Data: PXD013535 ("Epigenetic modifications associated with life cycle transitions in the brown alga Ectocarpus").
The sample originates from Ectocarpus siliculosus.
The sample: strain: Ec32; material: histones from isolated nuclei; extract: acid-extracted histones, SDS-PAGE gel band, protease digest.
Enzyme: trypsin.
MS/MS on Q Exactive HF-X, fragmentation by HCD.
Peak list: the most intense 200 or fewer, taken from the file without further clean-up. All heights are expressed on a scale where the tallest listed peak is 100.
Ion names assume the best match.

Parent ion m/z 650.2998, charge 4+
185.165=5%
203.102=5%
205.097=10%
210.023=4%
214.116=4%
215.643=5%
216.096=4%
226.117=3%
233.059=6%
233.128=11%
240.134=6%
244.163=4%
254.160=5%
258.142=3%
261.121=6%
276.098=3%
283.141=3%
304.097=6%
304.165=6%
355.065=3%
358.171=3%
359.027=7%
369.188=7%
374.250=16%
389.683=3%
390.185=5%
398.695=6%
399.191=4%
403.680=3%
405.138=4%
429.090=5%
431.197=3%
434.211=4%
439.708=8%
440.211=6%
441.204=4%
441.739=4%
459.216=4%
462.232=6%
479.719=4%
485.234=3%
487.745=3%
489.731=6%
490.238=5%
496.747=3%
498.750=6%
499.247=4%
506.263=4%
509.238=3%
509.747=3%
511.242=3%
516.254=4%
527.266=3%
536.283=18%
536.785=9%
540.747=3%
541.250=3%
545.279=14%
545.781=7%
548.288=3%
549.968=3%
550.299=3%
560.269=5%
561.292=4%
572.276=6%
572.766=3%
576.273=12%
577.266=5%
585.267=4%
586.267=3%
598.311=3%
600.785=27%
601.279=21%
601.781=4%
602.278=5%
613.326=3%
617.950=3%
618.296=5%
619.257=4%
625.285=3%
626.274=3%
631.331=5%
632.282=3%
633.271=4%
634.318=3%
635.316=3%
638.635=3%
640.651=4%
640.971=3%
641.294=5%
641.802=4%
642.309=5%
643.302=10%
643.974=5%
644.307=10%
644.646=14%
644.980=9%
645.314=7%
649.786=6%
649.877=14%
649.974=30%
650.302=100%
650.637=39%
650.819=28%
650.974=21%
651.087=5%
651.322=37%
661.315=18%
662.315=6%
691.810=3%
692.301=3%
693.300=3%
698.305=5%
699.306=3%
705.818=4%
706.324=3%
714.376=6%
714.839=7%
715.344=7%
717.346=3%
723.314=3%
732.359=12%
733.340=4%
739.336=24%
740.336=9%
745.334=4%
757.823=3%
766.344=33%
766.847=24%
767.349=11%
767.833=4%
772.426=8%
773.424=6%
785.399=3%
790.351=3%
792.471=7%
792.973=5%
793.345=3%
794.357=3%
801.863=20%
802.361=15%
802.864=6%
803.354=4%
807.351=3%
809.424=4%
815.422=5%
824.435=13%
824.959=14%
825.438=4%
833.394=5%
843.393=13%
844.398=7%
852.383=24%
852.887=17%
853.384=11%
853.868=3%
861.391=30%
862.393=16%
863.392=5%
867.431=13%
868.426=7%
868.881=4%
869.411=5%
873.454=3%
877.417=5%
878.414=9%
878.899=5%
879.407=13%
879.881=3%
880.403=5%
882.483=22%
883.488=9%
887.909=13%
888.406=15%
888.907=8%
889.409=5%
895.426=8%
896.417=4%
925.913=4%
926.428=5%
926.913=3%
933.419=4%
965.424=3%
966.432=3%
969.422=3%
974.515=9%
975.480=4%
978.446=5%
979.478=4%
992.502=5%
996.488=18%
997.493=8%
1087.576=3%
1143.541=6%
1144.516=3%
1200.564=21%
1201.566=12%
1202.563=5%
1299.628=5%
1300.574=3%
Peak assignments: 462.232 y4, 576.273 y5 +N, 739.336 y6 +Y, 867.431 y7 +K, 996.488 y8 +E, 1143.541 y9 +F, 572.276 y9++, 1200.564 y10 +G, 600.785 y10++, 1299.628 y11 +V, 714.839 y12++ +E, 766.344 y13++ +C, 852.383 y15++ +TA, 887.909 y16++ +A, 203.102 b2 +TT, 560.269 b5 +KDN, 661.315 b6 +T, 895.426 b8 +YA, 801.863 b15++, 757.823 y13-NH3++, 843.393 y15-H2O++, 878.899 y16-H2O++, 879.407 y16-NH3++, 643.302 b6-H2O, 807.351 b7-NH3, 403.680 b7-H2O++, 877.417 b8-H2O, 978.446 b9-H2O, 489.731 b9-H2O++, 793.345 b15-NH3++, 650.302 prec++++, 304.097 int ACE, 304.165 int VGF, 358.171 int KDN, 662.315 b6 isotope, 715.344 y12++ isotope, 740.336 y6 isotope, 766.847 y13++ isotope, 767.349 y13++ 2nd isotope, 802.361 b15++ isotope, 802.864 b15++ 2nd isotope, 852.887 y15++ isotope, 853.384 y15++ 2nd isotope, 888.406 y16++ isotope, 888.907 y16++ 2nd isotope, 889.409 y16++ 3rd isotope, 997.493 y8 isotope, 1201.566 y10 isotope, 1202.563 y10 2nd isotope
Rank 1: TTKDNTYATACEVGFEKYNTADR - 99%
Calculated mass: 2597.1704 Da
Error: -0.1 ppm
Matched intensity: 39%
Cleavages seen: 15 of 22
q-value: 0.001
Protein match: Alkaline phosphatase (Esi_0016_0048, D7FLI4)
Residues: 157-179
Organism: Ectocarpus siliculosus
Neutral mass: 2597.170 Da